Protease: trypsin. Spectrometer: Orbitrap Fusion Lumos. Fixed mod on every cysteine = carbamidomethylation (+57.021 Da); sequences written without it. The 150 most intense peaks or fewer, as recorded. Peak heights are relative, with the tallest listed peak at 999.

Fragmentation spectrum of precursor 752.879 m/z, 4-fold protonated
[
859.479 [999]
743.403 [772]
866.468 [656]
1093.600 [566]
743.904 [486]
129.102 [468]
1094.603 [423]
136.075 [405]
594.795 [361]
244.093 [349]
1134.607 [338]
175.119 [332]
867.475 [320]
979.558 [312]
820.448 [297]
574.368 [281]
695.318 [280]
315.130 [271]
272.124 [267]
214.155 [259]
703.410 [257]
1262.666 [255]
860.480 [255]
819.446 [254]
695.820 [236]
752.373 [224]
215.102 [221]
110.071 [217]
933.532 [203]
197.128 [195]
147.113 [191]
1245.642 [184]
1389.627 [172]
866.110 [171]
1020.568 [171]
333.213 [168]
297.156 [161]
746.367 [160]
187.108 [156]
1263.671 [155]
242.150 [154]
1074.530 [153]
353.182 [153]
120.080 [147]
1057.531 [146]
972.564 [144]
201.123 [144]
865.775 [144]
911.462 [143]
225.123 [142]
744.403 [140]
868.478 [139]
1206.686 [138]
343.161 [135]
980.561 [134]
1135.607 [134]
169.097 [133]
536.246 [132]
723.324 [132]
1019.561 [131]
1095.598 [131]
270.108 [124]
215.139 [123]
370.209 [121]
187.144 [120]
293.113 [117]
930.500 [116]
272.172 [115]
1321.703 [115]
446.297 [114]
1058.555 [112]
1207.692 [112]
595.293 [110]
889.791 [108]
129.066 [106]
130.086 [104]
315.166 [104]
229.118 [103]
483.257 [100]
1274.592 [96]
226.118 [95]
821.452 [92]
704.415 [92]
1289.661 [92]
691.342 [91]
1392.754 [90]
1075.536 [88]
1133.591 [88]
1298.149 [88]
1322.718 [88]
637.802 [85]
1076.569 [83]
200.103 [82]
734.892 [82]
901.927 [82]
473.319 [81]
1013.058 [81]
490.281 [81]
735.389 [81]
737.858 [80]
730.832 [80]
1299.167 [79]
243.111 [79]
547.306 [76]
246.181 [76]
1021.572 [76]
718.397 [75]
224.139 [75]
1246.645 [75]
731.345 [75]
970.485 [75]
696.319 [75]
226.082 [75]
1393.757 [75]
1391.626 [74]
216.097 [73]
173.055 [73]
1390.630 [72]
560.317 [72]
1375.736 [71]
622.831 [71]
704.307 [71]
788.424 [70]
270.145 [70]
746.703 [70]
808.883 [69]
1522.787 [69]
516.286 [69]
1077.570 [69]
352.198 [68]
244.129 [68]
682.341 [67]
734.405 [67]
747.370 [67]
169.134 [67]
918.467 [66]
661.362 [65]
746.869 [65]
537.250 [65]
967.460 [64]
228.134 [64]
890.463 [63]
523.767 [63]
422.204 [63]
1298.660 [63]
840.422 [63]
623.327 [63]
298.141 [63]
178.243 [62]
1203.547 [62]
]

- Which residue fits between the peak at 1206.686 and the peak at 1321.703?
  It works out to 115.017, which fits aspartate (D) (residue mass 115.027).

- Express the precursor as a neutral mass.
  Taking the proton mass 1.00728 off the m/z and then multiplying by 4 gives 3007.487 Da.

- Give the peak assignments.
  136.075 immonium Y | 175.119 y1 | 187.108 a2 | 200.103 internal GAA | 215.102 b2 | 244.093 internal DGA | 244.129 a3 | 270.145 internal APT | 272.124 b3 | 297.156 internal GAAP | 315.130 internal DGAA | 315.166 a4 | 343.161 b4 | 473.319 y4 | 483.257 internal PTGNI | 490.281 y8 2+ | 547.306 y9 2+ | 574.368 y5 | 661.362 y11 2+ | 703.410 y6 | 704.415 y6 M+1 | 808.883 b16 2+ | 865.775 y23 3+ | 866.110 y23 3+ M+1 | 866.468 y7 | 867.475 y7 M+1 | 868.478 y7 M+2 | 970.485 y27 3+ | 979.558 y8 | 980.561 y8 M+1 | 1076.569 y9-NH3 | 1077.570 y9-NH3 M+1 | 1093.600 y9 | 1094.603 y9 M+1 | 1095.598 y9 M+2 | 1206.686 y10 | 1207.692 y10 M+1 | 1298.149 y23 2+ | 1298.660 y23 2+ M+1 | 1299.167 y23 2+ M+2 | 1321.703 y11 | 1375.736 y12-NH3 | 1392.754 y12 | 1393.757 y12 M+1

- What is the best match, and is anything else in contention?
  1) VDGAAPTGNIKNDAYEADINLYETGLKR 0.99

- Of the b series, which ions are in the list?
  b2, b3, b4 and b16.

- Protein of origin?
  CARDB domain-containing protein (CLI71_04450, A0A2A6EHC5), residues 304 to 331; it is shared, with other genes numbering 1.

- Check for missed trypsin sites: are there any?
  missed=2; after K11 and K27.

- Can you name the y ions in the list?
  y1, y4, y5, y6, y7, y8, y9, y10, y11, y12, y23 and y27.